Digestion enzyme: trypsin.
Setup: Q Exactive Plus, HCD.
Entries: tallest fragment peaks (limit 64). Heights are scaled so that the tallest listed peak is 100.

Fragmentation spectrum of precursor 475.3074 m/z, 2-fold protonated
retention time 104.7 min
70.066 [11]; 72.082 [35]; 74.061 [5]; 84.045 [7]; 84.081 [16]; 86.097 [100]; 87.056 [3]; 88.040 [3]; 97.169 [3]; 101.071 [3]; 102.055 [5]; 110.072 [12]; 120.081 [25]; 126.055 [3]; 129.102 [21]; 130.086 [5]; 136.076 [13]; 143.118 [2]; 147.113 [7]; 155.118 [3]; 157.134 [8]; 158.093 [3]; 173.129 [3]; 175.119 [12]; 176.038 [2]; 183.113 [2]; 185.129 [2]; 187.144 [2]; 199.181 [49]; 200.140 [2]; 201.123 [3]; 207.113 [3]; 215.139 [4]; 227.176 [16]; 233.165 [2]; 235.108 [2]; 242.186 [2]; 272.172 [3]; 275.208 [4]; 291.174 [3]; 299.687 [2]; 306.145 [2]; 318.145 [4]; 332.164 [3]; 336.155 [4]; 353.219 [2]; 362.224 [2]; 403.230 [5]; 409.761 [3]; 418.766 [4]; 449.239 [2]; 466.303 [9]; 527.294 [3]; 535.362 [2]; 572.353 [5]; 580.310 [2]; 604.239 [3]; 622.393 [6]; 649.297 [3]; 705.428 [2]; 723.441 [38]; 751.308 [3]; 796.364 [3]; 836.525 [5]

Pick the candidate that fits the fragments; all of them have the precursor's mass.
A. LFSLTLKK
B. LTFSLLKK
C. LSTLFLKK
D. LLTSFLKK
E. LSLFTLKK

Answer: D, LLTSFLKK. Number of matched b and y ions: 4 for A, 6 for B, 6 for C, 9 for D and 5 for E.

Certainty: 0.99
Assignments: Imm-T = 74.061; Imm-K-17 = 84.081; Imm-L/I = 86.097; Imm-F = 120.081; y1-18 = 129.102; y1-17 = 130.086; y1 = 147.113; internal LT-28 = 187.144; a2 = 199.181; internal SF-28 = 207.113; internal LT = 215.139; b2 = 227.176; internal SF = 235.108; internal LK = 242.186; y2 = 275.208; internal TSF-18 = 318.145; internal TSF = 336.155; y6-18^2 = 353.219; y6^2 = 362.224; y7-18^2 = 409.761; y7^2 = 418.766; internal LTSF = 449.239; precursor-18^2 = 466.303; y4 = 535.362; y5 = 622.393; y6-18 = 705.428; y6 = 723.441; y7 = 836.525